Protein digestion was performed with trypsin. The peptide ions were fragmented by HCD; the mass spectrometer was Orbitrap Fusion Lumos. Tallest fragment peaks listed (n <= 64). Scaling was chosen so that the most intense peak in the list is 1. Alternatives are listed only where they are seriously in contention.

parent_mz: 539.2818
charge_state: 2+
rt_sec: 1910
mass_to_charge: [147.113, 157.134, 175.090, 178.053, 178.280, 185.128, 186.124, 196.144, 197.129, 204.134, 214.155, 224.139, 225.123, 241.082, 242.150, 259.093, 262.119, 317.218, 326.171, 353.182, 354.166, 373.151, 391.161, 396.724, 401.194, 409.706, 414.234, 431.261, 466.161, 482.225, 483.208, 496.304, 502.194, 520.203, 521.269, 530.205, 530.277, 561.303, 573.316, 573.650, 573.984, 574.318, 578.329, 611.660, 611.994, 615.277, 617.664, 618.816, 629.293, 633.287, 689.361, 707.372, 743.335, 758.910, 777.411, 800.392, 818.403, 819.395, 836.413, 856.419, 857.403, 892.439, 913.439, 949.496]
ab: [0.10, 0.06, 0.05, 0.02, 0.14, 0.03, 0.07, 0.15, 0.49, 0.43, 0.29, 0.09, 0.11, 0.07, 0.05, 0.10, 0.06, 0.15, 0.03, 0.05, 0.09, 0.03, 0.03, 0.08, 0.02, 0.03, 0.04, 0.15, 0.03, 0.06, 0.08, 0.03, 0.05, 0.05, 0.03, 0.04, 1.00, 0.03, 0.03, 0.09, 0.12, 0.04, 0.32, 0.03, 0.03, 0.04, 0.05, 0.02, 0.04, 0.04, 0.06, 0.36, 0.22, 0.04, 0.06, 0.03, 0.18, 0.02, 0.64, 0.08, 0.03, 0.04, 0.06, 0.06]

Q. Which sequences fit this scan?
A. QIEEFNIGK
Match confidence: 0.99
Next best: -

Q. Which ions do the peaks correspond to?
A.
- 147.113: y1
- 204.134: y2
- 317.218: y3
- 431.261: y4
- 578.329: y5
- 707.372: y6
- 836.413: y7
- 949.496: y8
- 242.150: b2
- 186.124: y2-H2O
- 414.234: y4-NH3
- 561.303: y5-NH3
- 689.361: y6-H2O
- 818.403: y7-H2O
- 819.395: y7-NH3
- 409.706: y7-H2O²⁺
- 224.139: b2-H2O
- 225.123: b2-NH3
- 353.182: b3-H2O
- 354.166: b3-NH3
- 482.225: b4-H2O
- 483.208: b4-NH3
- 629.293: b5-H2O
- 743.335: b6-H2O
- 856.419: b7-H2O
- 857.403: b7-NH3
- 913.439: b8-H2O
- 214.155: a2
- 530.277: parent-H2O²⁺
- 241.082: int(EE-H2O)
- 259.093: int(EE)
- 262.119: int(FN)
- 373.151: int(EFN-H2O)
- 391.161: int(EFN)
- 520.203: int(EEFN)

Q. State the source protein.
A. Small ribosomal subunit protein uS9m (MRPS9, P82933, Homo sapiens), residues 77 to 85; number of other genes with the same peptide: 1.

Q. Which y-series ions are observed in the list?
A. y1, y2, y3, y4, y5, y6, y7 and y8.